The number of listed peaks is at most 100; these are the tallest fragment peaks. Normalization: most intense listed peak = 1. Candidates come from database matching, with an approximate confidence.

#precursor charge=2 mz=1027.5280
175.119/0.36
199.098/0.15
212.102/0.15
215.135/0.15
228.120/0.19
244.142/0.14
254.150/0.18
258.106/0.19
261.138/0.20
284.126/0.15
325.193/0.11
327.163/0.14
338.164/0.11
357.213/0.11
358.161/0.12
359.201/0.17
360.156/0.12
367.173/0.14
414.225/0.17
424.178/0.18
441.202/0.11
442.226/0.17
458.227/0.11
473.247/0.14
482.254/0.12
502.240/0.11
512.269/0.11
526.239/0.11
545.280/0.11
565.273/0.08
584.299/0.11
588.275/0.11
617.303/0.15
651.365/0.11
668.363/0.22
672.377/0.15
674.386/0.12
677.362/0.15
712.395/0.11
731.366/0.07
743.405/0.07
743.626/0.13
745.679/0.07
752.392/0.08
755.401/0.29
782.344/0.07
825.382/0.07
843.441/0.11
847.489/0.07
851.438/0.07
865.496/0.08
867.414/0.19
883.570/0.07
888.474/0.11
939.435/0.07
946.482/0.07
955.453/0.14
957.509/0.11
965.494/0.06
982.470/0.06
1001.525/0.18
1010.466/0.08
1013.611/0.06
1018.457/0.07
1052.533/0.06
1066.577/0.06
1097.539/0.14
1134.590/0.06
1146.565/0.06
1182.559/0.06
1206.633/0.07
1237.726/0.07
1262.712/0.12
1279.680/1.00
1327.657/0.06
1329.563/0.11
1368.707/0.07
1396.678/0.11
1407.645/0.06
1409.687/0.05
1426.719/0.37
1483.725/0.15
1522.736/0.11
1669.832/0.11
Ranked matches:
#1 LTGINEFPNLAESPLPADR (prob. 99%)
Modified residues: none
Formula: C91H144N24O30
Monoisotopic mass: 2053.0480 Da
Explained intensity: 31%
Protein: Methylmalonyl-CoA mutase, N-terminal domain/subunit (Cgl1530, Q8NQA8)
Taxon: Corynebacterium glutamicum
Order not shown by the fragments: L1-T2, G3-I4, N5-E6, P8-E12, P16-D18
Assigned peaks: 175.119 [y1], 458.227 [y4], 668.363 [y6], 755.401 [y7], 1279.680 [y12], 1426.719 [y13], 1669.832 [y15], 215.135 [b2], 1483.725 [b14], 441.202 [y4-NH3], 867.414 [y8-NH3], 1409.687 [y13-NH3], 254.150 [b3-H2O], 482.254 [b5-NH3]

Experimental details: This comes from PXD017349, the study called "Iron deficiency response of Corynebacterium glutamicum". Taxonomy: Corynebacterium glutamicum ATCC 13032. Recorded for this sample: strain: ATCC 13032; genotype: wild type; material: cells; medium: glucose minimal medium; time: late exponential phase; treatment: regular iron; dose: 36 µM iron. The peptides come from proteins digested with trypsin. Spectra from TripleTOF 6600.